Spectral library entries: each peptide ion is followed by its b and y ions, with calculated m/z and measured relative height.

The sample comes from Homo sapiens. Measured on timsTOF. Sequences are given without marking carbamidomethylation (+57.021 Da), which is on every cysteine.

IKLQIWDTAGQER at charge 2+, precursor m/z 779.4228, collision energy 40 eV
[
483.329 / 704 <b4>
489.242 / 820 <y4>
560.279 / 652 <y5>
596.413 / 379 <b5>
661.326 / 662 <y6>
776.353 / 305 <y7>
897.519 / 526 <b7>
962.433 / 999 <y8>
998.567 / 231 <b8>
1075.517 / 579 <y9>
1203.575 / 410 <y10>
1316.659 / 610 <y11>
1383.727 / 515 <b12>
]

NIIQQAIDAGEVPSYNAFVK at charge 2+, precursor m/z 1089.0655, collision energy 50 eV
[
228.134 / 245 <b2>
246.181 / 338 <y2>
341.218 / 406 <b3>
393.250 / 240 <y3>
464.287 / 411 <y4>
469.277 / 247 <b4>
578.330 / 159 <y5>
597.336 / 535 <b5>
668.373 / 999 <b6>
741.393 / 220 <y6>
781.457 / 358 <b7>
828.425 / 192 <y7>
896.484 / 25 <b8>
925.478 / 694 <y8>
967.521 / 366 <b9>
1024.542 / 313 <b10>
1024.546 / 237 <y9>
1153.585 / 308 <b11>
1153.589 / 139 <y10>
1210.610 / 93 <y11>
1252.653 / 88 <b12>
1281.647 / 131 <y12>
1396.674 / 71 <y13>
1580.796 / 23 <y15>
]

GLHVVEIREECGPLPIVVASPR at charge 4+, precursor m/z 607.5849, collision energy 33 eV
[
272.172 / 421 <y2>
308.172 / 789 <b3>
359.204 / 321 <y3>
371.235 / 237 <y7^2>
407.240 / 579 <b4>
419.761 / 489 <y8^2>
430.241 / 536 <y4>
506.309 / 321 <b5>
529.309 / 999 <y5>
581.814 / 300 <b10^2>
628.378 / 962 <y6>
635.351 / 384 <b6>
661.830 / 610 <b11^2>
690.340 / 773 <b12^2>
738.867 / 631 <b13^2>
741.462 / 479 <y7>
795.409 / 221 <b14^2>
838.515 / 258 <y8>
843.935 / 358 <b15^2>
900.477 / 268 <b16^2>
950.011 / 668 <b17^2>
961.512 / 273 <y17^2>
1162.621 / 458 <b10>
1379.674 / 326 <b12>
]

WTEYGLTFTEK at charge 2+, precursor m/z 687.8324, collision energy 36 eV
[
276.155 / 66 <y2>
288.134 / 170 <b2>
377.203 / 474 <y3>
417.177 / 201 <b3>
524.271 / 389 <y4>
580.240 / 106 <b4>
625.319 / 756 <y5>
637.262 / 122 <b5>
738.403 / 201 <y6>
750.346 / 62 <b6>
795.425 / 999 <y7>
851.393 / 56 <b7>
958.488 / 729 <y8>
998.462 / 71 <b8>
1087.531 / 422 <y9>
1099.510 / 66 <b9>
1188.578 / 176 <y10>
1228.552 / 27 <b10>
]